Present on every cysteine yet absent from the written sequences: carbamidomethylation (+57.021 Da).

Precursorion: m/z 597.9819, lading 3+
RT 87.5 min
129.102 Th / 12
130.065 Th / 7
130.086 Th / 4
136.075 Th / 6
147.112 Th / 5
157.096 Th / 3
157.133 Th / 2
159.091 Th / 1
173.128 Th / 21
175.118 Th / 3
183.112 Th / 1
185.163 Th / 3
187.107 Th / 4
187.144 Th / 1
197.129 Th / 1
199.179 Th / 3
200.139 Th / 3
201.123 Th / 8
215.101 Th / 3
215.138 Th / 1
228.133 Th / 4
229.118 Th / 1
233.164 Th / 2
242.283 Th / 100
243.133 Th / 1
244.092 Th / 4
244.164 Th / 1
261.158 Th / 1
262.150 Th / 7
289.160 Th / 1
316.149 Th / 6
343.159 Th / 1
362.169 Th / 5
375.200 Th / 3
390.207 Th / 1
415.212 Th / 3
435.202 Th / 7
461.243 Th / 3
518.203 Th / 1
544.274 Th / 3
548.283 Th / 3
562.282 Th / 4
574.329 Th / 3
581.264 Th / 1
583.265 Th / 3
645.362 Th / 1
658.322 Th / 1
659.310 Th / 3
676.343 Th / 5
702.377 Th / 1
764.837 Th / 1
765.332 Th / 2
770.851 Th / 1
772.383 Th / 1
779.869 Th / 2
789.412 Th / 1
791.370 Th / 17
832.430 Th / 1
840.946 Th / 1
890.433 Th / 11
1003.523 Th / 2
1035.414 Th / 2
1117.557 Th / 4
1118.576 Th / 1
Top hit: SIDVFINIVDQICQK, probability 0.99
Modified residues: only the fixed ones; Monoisotopic mass: 1790.9237 Da; Mass error: +0.1 ppm; From protein: TROVE domain-containing protein (100120795, A0A7M7G5R2); Residues the ladder does not order: S1-I2, C13-Q14
Assignments:
y1-18: 129.102
y1-17: 130.086
y1: 147.112
a2: 173.128
b2-18: 183.112
b2: 201.123
b3: 316.149
int VDQ: 343.159
int DVF: 362.169
int FIN: 375.200
b4: 415.212
y3: 435.202
b5-18: 544.274
y4: 548.283
b5: 562.282
y5-17: 659.310
y5: 676.343
b7-17: 772.383
b7: 789.412
y6: 791.370
y7: 890.433
y8: 1003.523
y9: 1117.557

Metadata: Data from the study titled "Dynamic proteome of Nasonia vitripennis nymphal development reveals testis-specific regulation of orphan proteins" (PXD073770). This sample is of Nasonia vitripennis origin. The protein sample was treated with trypsin for digestion. The data come from Q Exactive HF.